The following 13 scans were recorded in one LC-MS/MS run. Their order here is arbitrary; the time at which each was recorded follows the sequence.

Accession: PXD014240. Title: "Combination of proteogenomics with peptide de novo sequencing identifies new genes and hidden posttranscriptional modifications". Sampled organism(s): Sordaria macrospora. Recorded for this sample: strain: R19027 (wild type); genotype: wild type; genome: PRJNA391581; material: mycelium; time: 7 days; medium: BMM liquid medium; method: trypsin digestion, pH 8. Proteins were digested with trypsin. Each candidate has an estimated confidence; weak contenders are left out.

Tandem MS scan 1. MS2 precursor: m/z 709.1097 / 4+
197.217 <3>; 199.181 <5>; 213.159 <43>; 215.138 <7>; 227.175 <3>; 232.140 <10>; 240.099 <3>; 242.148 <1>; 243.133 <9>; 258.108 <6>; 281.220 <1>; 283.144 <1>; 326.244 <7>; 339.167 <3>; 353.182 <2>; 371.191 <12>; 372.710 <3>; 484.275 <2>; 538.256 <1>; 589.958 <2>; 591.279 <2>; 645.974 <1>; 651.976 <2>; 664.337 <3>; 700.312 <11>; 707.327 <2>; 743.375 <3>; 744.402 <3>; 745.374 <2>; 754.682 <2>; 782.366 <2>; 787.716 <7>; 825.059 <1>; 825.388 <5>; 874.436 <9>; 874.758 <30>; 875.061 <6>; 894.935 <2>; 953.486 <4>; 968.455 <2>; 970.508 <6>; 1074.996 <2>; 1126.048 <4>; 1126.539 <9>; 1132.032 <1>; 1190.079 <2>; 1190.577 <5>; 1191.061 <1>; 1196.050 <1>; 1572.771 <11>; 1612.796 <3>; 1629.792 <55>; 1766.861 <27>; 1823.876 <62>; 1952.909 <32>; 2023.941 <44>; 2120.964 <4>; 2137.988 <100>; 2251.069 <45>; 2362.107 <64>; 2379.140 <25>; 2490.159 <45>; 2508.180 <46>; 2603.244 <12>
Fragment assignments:
- y2, 232.140
- y7, 744.402
- y7^2, 372.710
- y9, 970.508
- y12^2, 664.337
- y14^2, 743.375
- y15, 1572.771
- y16, 1629.792
- y17, 1766.861
- y18, 1823.876
- y19, 1952.909
- y20, 2023.941
- y21, 2137.988
- y22, 2251.069
- y22^2, 1126.048
- y23, 2379.140
- y23^2, 1190.079
- y24, 2508.180
- y25^3, 874.436
- b2, 213.159
- b3, 326.244
- y9-17, 953.486
- y19-17^2, 968.455
- y21-17, 2120.964
- y23-17, 2362.107
- y24-18, 2490.159
- y25-18, 2603.244
- b15-17^2, 745.374
- int. LL-28, 199.181
- int. LE-28, 215.138
- int. LL, 227.175
- int. EQ-18, 240.099
- int. QI, 242.148
- int. LE, 243.133
- int. EQ, 258.108
- int. LEQ-18, 353.182
- int. LEQ, 371.191
- int. LLEQ, 484.275
Top candidate: VLLEQINAEGHGSASTQQPEGIRGEGR, probability 99%
tR = 35.5 min

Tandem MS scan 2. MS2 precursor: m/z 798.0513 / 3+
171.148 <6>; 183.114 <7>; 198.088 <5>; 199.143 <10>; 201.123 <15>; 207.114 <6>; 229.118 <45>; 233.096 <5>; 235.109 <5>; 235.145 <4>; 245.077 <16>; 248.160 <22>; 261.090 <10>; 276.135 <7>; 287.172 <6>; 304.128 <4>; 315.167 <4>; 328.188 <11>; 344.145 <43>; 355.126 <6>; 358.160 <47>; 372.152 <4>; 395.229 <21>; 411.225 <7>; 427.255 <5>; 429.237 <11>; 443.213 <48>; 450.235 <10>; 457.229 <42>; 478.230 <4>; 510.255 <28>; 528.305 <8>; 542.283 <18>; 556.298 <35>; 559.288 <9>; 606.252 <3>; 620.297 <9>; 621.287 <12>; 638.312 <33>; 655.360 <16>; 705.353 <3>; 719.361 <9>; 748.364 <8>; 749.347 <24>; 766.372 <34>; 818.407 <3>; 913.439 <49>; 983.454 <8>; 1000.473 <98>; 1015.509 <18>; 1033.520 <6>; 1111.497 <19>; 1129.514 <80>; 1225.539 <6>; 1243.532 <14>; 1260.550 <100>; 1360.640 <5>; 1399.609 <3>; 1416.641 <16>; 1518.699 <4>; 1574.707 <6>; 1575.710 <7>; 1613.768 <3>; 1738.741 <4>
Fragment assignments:
- y2, 248.160
- y3, 395.229
- y4, 510.255
- y5, 638.312
- y6, 766.372
- y7, 913.439
- y8, 1000.473
- y9, 1129.514
- y10, 1260.550
- y12, 1416.641
- y14, 1574.707
- b2, 229.118
- b3, 358.160
- b4, 457.229
- b5, 556.298
- b6, 655.360
- b10, 1033.520
- y5-18, 620.297
- y5-17, 621.287
- y6-18, 748.364
- y6-17, 749.347
- y8-17, 983.454
- y9-18, 1111.497
- y10-17, 1243.532
- y12-17, 1399.609
- b10-18, 1015.509
- a2, 201.123
- a4, 429.237
- a5, 528.305
- int. VV-28, 171.148
- int. VV, 199.143
- int. SF-28, 207.114
- int. ME-28, 233.096
- int. SF, 235.109
- int. DE, 245.077
- int. ME, 261.090
- int. FQ, 276.135
- int. GTGV, 315.167
- int. EVV, 328.188
- int. DEV, 344.145
- int. QQD, 372.152
- int. EVVV, 427.255
- int. DEVV, 443.213
- y14 iso1, 1575.710
Top candidate: IDEVVVYGTGVMESFQQDFTK, probability 99%
tR = 92.3 min

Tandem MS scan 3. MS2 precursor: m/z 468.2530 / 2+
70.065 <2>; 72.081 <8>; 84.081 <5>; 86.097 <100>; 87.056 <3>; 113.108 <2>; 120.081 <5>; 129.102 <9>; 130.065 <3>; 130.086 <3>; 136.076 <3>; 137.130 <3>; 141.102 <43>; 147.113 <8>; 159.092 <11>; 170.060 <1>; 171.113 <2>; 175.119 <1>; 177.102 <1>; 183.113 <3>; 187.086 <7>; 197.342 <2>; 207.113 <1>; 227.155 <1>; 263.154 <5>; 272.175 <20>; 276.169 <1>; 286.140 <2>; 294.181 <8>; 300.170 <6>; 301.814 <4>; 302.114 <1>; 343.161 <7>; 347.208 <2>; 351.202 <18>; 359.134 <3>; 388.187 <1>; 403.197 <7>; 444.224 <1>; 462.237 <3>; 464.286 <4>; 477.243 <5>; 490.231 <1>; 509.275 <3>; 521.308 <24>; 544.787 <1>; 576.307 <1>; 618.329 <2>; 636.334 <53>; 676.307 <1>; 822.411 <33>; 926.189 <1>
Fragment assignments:
- y1, 147.113
- y2, 294.181
- y3, 351.202
- y4, 464.286
- y5, 521.308
- y6, 636.334
- y7, 822.411
- b2, 300.170
- y1-18, 129.102
- y1-17, 130.086
- y2-18, 276.169
- y6-18, 618.329
- y7-17^2, 403.197
- a2, 272.175
- int. GL, 171.113
- int. DGL, 286.140
- int. WD, 302.114
- int. DGLG, 343.161
- int. WDG, 359.134
- immonium K-17, 84.081
- immonium L/I, 86.097
- immonium F, 120.081
- immonium W, 159.092
Top candidate: IWDGLGFK, probability 99%
tR = 56.2 min

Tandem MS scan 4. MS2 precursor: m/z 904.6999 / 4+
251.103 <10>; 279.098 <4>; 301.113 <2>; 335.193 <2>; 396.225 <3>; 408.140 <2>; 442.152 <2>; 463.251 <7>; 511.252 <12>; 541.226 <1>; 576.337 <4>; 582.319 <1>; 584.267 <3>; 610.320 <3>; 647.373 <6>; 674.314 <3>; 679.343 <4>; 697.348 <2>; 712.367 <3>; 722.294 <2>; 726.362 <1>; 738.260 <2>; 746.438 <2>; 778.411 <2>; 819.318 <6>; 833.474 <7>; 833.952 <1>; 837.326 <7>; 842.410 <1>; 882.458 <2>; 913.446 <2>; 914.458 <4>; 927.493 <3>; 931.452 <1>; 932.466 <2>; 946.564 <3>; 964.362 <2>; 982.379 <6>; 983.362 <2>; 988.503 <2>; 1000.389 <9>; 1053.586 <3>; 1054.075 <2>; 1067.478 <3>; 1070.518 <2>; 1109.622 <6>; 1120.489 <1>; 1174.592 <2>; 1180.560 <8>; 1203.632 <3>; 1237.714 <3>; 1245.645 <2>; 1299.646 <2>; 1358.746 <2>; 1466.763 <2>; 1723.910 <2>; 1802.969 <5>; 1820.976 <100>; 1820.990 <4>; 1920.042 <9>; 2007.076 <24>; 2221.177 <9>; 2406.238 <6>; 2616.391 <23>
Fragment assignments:
- y3, 335.193
- y5, 463.251
- y6, 576.337
- y7, 647.373
- y8, 746.438
- y9, 833.474
- y10, 946.564
- y11, 1109.622
- y12, 1237.714
- y16^2, 833.952
- y17, 1723.910
- y18, 1820.976
- y19, 1920.042
- y20, 2007.076
- y21^2, 1053.586
- y22, 2221.177
- y24, 2406.238
- y24^2, 1203.632
- y26, 2616.391
- b2, 279.098
- b3, 408.140
- b7, 738.260
- b8, 837.326
- b9, 1000.389
- y18-18, 1802.969
- b8-18, 819.318
- b9-18, 982.379
- a2, 251.103
- int. GQD, 301.113
- int. PLGQ, 396.225
- int. PLGQD, 511.252
- int. PGSLND, 584.267
- int. PLGQDV, 610.320
Top candidate: DYEGTGDVYPLGQDVSVPGSLNDKYLSVAIGASTK, probability 99%
tR = 86.2 min

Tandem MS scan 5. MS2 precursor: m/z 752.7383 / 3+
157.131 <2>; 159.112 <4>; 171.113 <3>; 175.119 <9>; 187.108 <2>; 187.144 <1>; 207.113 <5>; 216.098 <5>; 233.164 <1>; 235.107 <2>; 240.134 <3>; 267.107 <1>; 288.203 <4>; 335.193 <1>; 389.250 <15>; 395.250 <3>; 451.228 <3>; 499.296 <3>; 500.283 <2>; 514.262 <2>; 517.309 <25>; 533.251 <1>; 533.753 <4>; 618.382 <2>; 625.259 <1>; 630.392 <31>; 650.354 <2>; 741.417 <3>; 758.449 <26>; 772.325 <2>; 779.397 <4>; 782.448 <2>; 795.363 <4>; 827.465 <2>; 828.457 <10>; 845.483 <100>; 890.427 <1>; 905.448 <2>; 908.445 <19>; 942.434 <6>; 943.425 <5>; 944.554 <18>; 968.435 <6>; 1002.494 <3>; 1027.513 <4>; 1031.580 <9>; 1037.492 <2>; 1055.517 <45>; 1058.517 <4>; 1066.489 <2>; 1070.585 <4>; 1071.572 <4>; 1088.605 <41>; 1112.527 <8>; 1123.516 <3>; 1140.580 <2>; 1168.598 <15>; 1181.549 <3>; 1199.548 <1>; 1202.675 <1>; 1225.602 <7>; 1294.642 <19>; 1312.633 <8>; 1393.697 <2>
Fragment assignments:
- y1, 175.119
- y2, 288.203
- y3, 389.250
- y4, 517.309
- y5, 630.392
- y6, 758.449
- y7, 845.483
- y8, 944.554
- y9, 1031.580
- y10, 1088.605
- b2, 171.113
- b6, 650.354
- b7, 779.397
- b8, 908.445
- b9, 1055.517
- b10, 1168.598
- b11, 1225.602
- b12, 1312.633
- y4-18, 499.296
- y4-17, 500.283
- y6-17, 741.417
- y7-18, 827.465
- y7-17, 828.457
- y10-18, 1070.585
- y10-17, 1071.572
- b8-18, 890.427
- b9-18, 1037.492
- b12-18, 1294.642
- b13-18, 1393.697
- a9, 1027.513
- int. SV-28, 159.112
- int. SV, 187.108
- int. SQ, 216.098
- int. HE, 267.107
Top candidate: IGLTQHEEFLGSVSQLQTIR, probability 99%
tR = 64.0 min

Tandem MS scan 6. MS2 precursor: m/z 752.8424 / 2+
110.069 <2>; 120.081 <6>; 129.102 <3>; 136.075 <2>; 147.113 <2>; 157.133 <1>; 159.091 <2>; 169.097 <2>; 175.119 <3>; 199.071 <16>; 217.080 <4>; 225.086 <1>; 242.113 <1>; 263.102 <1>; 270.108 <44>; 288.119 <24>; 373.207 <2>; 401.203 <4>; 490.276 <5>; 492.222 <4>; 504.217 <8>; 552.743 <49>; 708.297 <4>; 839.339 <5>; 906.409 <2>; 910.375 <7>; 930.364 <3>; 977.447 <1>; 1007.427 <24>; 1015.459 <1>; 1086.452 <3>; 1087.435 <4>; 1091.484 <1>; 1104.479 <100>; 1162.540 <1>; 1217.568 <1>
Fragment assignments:
- y1, 175.119
- y4, 492.222
- y6, 708.297
- y7, 839.339
- y8, 910.375
- y9, 1007.427
- y9^2, 504.217
- y10, 1104.479
- y10^2, 552.743
- y11, 1217.568
- b2, 217.080
- b3, 288.119
- b4, 401.203
- b2-18, 199.071
- b3-18, 270.108
- a4, 373.207
- int. PA, 169.097
Top candidate: DTALPPAMSEGMER, probability 99%
tR = 48.9 min

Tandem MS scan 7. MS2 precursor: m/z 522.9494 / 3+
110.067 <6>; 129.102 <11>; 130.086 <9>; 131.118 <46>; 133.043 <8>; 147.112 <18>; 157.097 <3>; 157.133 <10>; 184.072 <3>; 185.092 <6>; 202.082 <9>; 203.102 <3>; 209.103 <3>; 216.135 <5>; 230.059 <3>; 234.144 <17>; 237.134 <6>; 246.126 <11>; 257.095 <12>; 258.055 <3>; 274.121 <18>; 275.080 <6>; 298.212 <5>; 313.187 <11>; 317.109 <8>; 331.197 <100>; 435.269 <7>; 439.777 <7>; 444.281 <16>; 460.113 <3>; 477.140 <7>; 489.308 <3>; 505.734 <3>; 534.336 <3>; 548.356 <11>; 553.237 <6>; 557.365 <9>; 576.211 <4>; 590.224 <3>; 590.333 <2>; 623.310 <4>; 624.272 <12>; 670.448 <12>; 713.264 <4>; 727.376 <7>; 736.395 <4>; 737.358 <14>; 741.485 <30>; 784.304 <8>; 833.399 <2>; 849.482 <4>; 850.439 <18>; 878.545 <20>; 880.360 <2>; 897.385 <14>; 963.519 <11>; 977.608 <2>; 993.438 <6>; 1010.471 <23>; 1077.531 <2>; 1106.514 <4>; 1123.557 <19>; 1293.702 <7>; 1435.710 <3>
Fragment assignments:
- y1, 147.112
- y2, 234.144
- y3, 331.197
- y4, 444.281
- y5, 557.365
- y6, 670.448
- y7, 741.485
- y8, 878.545
- y8^2, 439.777
- y9, 977.608
- y9^2, 489.308
- y11^2, 590.333
- y12, 1293.702
- y13^2, 727.376
- b2, 274.121
- b5, 590.224
- b8, 897.385
- b9, 1010.471
- b9^2, 505.734
- b10, 1123.557
- y1-18, 129.102
- y1-17, 130.086
- y2-18, 216.135
- y3-18, 313.187
- y3-18^2, 157.097
- b8-17, 880.360
- b9-17, 993.438
- a2, 246.126
- int. NS-18, 184.072
- int. PS, 185.092
- int. NS, 202.082
- int. HA, 209.103
- int. VH, 237.134
- int. C(+57.02)N, 275.080
- int. AIL, 298.212
- int. NSD, 317.109
- int. HAIL, 435.269
- int. C(+57.02)NSD, 477.140
- immonium C(cam), 133.043
Top candidate: LC(+57.02)NSDVHAILLPSK, probability 99%
tR = 42.4 min

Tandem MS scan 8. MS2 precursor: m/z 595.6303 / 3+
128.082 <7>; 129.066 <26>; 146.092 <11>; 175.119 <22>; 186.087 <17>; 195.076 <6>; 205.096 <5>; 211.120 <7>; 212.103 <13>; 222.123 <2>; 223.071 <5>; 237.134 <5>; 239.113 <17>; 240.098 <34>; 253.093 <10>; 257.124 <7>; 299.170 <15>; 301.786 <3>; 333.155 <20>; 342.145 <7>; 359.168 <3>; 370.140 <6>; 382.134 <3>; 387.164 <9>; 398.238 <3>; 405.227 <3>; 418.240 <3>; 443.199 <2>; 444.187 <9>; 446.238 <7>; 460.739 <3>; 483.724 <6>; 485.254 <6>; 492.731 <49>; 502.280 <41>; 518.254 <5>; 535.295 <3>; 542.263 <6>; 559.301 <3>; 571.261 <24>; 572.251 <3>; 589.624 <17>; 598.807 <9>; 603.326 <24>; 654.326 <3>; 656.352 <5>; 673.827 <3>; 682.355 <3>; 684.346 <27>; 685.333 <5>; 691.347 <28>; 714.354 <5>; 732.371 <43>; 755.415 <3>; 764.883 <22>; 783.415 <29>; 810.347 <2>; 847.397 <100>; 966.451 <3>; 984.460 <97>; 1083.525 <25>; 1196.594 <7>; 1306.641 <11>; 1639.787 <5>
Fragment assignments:
- y1, 175.119
- y3, 405.227
- y4, 502.280
- y5, 603.326
- y6, 732.371
- y7, 847.397
- y8, 984.460
- y8^2, 492.731
- y9, 1083.525
- y9^2, 542.263
- y10^2, 598.807
- y12^2, 691.347
- y13^2, 764.883
- b2, 257.124
- y4-17, 485.254
- y6-18, 714.354
- y8-18, 966.451
- y8-18^2, 483.724
- y11-17^2, 654.326
- y14-17, 1639.787
- b2-18, 239.113
- b2-17, 240.098
- b3-17, 387.164
- b4-18, 443.199
- b4-17, 444.187
- b5-18, 571.261
- b5-17, 572.251
- b6-18, 684.346
- b6-17, 685.333
- b7-18, 783.415
- b8-18^2, 460.739
- b9-18^2, 518.254
- prec-18^3, 589.624
- int. GQ, 186.087
- int. FG, 205.096
- int. VH, 237.134
- int. HD, 253.093
- int. GQL, 299.170
- int. QFG, 333.155
- int. HDE, 382.134
- int. GQLV, 398.238
- int. FGQL, 446.238
Top candidate: QQFGQLVHDETPMVR, probability 99%
tR = 42.5 min

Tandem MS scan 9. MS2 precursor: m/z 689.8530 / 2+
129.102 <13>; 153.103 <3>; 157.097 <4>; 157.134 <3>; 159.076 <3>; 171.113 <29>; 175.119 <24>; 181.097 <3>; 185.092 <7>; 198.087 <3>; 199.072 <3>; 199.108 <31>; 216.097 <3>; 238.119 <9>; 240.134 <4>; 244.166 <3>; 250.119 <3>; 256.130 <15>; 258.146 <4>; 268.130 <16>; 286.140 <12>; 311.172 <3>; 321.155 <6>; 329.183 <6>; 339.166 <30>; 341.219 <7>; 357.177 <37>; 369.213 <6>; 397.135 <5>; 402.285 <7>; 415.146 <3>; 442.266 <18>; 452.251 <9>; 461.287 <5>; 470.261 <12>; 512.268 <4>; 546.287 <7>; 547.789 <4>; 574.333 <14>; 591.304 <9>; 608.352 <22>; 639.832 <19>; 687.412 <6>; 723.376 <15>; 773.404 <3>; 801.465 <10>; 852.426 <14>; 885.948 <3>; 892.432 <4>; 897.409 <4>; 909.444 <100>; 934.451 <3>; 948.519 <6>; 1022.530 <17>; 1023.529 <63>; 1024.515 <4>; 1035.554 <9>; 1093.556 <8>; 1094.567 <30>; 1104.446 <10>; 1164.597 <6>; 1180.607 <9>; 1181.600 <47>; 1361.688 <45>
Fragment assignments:
- y1, 175.119
- y4, 461.287
- y5, 608.352
- y6, 723.376
- y7, 852.426
- y8, 909.444
- y9, 1022.530
- y10, 1093.556
- y11, 1180.607
- b2, 199.108
- b3, 286.140
- b4, 357.177
- b5, 470.261
- b2-18, 181.097
- b3-18, 268.130
- b4-18, 339.166
- b5-18, 452.251
- a2, 171.113
- a3, 258.146
- a4, 329.183
- a5, 442.266
- int. PS-28, 157.097
- int. SA, 159.076
- int. PS, 185.092
- int. PSA-18, 238.119
- int. PSA, 256.130
- int. PSAI, 369.213
Top candidate: TPSAIGEDFTGKR, probability 99%
Apparently also in the isolation window: QSESFNIGDKVR, 2+, precursor 690.35. Ions: b2 216.097, y3 402.285, y5 574.333, y6 687.412, y9 1035.554, y10 1164.597
tR = 23.7 min

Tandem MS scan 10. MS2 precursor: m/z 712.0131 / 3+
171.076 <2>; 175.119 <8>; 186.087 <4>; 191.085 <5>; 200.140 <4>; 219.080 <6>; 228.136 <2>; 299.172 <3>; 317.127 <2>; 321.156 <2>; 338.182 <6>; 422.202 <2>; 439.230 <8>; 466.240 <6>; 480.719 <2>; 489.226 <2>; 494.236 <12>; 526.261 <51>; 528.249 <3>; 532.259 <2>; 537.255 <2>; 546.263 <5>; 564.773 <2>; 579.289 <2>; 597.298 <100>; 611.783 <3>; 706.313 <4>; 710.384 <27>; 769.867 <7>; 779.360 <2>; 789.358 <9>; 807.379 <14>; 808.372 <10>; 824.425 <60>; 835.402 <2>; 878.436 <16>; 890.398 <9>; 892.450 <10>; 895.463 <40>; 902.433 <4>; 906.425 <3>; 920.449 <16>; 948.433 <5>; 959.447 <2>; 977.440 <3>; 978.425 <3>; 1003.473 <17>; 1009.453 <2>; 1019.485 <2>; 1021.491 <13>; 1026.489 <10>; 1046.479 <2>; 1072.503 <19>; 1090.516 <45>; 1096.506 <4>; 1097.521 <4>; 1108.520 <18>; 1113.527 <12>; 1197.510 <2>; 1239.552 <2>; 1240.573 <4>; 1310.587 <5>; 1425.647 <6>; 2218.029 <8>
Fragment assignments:
- y1, 175.119
- y2, 338.182
- y3, 439.230
- y4, 526.261
- y5, 597.298
- y6, 710.384
- y7, 824.425
- y8, 895.463
- y9, 1026.489
- y10, 1113.527
- b5, 494.236
- b7, 706.313
- b9, 920.449
- b10, 1021.491
- b11, 1108.520
- b12, 1239.552
- b13, 1310.587
- y2-17, 321.156
- y3-17, 422.202
- y5-18, 579.289
- y8-17, 878.436
- y10-17, 1096.506
- b8-18, 789.358
- b9-18, 902.433
- b10-18, 1003.473
- b11-18, 1090.516
- a5, 466.240
- a9, 892.450
- int. AN, 186.087
- int. SM-28, 191.085
- int. NL-28, 200.140
- int. SM, 219.080
- int. NL, 228.136
- int. ANL, 299.172
- int. MAN, 317.127
Top candidate: LGADHPDTLTSMANLASTYR, probability 99%
tR = 59.0 min

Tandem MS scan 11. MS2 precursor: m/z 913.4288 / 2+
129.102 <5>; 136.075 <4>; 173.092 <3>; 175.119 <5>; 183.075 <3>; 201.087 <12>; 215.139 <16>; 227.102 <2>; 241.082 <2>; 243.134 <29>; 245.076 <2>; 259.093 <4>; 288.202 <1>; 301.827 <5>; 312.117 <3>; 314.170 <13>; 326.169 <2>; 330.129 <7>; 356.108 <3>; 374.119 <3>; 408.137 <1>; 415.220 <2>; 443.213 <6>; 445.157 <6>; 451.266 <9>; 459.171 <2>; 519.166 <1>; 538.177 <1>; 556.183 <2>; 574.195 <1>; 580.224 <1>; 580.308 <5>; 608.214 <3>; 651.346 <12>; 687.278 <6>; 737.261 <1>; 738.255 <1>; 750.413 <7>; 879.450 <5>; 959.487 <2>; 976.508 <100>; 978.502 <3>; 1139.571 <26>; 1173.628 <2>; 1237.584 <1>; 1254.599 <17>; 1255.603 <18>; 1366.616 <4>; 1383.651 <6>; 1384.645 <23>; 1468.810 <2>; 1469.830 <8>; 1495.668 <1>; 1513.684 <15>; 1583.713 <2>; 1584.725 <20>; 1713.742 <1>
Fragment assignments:
- y1, 175.119
- y2, 288.202
- y3, 451.266
- y4, 580.308
- y5, 651.346
- y6, 750.413
- y7, 879.450
- y8, 976.508
- y9, 1139.571
- y10, 1254.599
- y11, 1383.651
- y13, 1583.713
- b2, 243.134
- b3, 314.170
- b4, 443.213
- b6, 687.278
- y8-17, 959.487
- y11-17, 1366.616
- y12-17, 1495.668
- a2, 215.139
- a4, 415.220
- int. EA-28, 173.092
- int. EA-18, 183.075
- int. EA, 201.087
- int. PE, 227.102
- int. EE-18, 241.082
- int. ED, 245.076
- int. EE, 259.093
- int. EAE-18, 312.117
- int. PEV, 326.169
- int. EAE, 330.129
- int. EED-18, 356.108
- int. EED, 374.119
- int. EDY, 408.137
- int. AEED, 445.157
- int. EAEE, 459.171
- immonium Y, 136.075
- y10 iso1, 1255.603
Top candidate: IEAEEDYPEVAEYLR, probability 99%
tR = 65.6 min

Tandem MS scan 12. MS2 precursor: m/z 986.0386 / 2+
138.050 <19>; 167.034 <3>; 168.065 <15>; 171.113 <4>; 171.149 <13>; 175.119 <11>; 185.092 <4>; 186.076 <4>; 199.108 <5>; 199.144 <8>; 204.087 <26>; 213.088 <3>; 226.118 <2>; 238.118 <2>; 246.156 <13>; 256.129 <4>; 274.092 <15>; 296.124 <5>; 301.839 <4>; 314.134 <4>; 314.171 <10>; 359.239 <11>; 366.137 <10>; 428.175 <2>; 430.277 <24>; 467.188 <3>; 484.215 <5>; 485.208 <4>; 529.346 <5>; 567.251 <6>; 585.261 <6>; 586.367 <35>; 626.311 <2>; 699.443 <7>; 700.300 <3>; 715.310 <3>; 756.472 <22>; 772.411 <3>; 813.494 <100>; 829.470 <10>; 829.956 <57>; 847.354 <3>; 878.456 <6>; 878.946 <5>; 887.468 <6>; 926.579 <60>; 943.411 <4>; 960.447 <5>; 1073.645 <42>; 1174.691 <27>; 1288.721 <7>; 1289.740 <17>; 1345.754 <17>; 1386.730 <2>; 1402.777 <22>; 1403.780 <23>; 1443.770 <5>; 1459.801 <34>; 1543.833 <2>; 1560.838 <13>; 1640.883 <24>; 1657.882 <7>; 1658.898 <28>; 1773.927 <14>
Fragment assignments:
- y1, 175.119
- y2, 246.156
- y3, 359.239
- y4, 430.277
- y5, 529.346
- y6, 586.367
- y7, 699.443
- y8, 756.472
- y9, 813.494
- y10, 926.579
- y11, 1073.645
- y12, 1174.691
- y14, 1345.754
- y15, 1402.777
- y16, 1459.801
- y17, 1560.838
- b2, 199.144
- b3, 314.171
- b7, 626.311
- y17-17, 1543.833
- y17-17^2, 772.411
- y18-17, 1640.883
- y19-17^2, 878.456
- a2, 171.149
- int. LG, 171.113
- int. DP-28, 185.092
- int. PT, 199.108
- int. DP, 213.088
- int. PTG-18, 238.118
- int. PTG, 256.129
- int. DPT-18, 296.124
- int. DPT, 314.134
- int. PTGGGN, 484.215
- y15 iso1, 1403.780
Top candidate: VVDPTGGGNTFLGGLGVALAR, probability 99%
tR = 84.3 min

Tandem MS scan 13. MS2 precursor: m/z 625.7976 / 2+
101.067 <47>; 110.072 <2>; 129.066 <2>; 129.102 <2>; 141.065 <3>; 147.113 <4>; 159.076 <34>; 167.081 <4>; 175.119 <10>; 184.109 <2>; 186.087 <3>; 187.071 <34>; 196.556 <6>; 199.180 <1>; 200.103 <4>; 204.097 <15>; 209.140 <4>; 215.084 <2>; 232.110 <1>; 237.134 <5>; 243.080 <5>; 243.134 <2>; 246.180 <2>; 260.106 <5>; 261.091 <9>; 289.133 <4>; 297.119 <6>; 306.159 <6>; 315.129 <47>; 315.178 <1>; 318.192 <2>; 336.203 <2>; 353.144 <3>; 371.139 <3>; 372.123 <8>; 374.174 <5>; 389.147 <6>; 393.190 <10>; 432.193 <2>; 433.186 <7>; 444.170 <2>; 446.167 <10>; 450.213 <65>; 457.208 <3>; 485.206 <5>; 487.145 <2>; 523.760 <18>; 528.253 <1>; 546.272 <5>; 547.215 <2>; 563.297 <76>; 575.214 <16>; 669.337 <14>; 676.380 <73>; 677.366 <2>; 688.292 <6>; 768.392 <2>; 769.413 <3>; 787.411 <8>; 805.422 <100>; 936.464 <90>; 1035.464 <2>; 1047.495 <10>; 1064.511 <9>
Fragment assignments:
- y1, 175.119
- y2, 306.159
- y3, 393.190
- y4, 450.213
- y5, 563.297
- y6, 676.380
- y7, 805.422
- y8, 936.464
- b2, 187.071
- b3, 315.129
- b4, 446.167
- b5, 575.214
- b6, 688.292
- y2-17, 289.133
- y4-17, 433.186
- y5-17, 546.272
- y7-18, 787.411
- y9-17, 1047.495
- y9-18^2, 523.760
- b3-18, 297.119
- a2, 159.076
- a5, 547.215
- int. AQ, 200.103
- int. QM-28, 232.110
- int. ME-18, 243.080
- int. EI, 243.134
- int. QM, 260.106
- int. ME, 261.091
- int. QME-18, 371.139
- int. MEI, 374.174
- int. QME, 389.147
Top candidate: DAQMEIIGSMR, probability 99%
tR = 52.5 min